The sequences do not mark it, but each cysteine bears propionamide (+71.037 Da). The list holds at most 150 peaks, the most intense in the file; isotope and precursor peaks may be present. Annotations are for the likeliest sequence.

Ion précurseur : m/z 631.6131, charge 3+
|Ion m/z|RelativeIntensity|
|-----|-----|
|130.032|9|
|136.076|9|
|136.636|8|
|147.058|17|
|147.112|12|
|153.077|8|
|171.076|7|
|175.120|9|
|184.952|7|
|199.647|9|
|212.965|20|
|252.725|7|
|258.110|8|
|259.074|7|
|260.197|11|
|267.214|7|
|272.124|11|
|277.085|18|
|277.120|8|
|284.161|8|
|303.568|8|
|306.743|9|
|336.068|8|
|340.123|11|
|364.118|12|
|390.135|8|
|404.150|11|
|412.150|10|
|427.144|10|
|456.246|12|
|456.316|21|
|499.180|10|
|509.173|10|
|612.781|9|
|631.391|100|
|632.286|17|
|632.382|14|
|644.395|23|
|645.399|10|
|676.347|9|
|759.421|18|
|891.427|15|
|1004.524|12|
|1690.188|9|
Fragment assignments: 147.11 y1 +K, 260.20 y2 +I, 456.32 y4 +PV, 644.40 y6 +TS, 759.42 y7 +D, 1004.52 y10 +GST, 277.09 b2 +M[Oxidation]E, 364.12 b3 +S, 259.07 b2-H2O, 509.17 b4-H2O, 284.16 SPV internal, 136.08 Y immonium, 645.40 y6 isotope
Suggested sequence: M[Oxidation]ESYCTSGSTDTSPVIK (confidence 99%)
Mods: oxidation on M1
Formula: C77H125N19O32S2
From protein: D-beta-hydroxybutyrate dehydrogenase, mitochondrial (BDH1, Q02337)
Protein positions: 285-301
Residues whose order the peaks leave open: M1-E2, Y4-S7, G8-T10, T12-S13, P14-V15

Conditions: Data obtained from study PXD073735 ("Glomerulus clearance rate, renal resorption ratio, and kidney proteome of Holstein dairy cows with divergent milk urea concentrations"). Derived from Bos taurus. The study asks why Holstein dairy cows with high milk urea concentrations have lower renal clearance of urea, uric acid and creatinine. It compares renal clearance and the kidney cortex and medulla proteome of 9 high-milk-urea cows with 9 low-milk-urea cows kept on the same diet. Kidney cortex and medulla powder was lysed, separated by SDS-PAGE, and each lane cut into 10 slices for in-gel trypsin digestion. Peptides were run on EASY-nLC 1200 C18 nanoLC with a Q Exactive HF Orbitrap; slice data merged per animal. The sample: strain: German Holstein; material: kidney cortex and medulla; medium: total mixed ration, 15% crude protein. The digestion used trypsin. The instrument used was Q Exactive HF.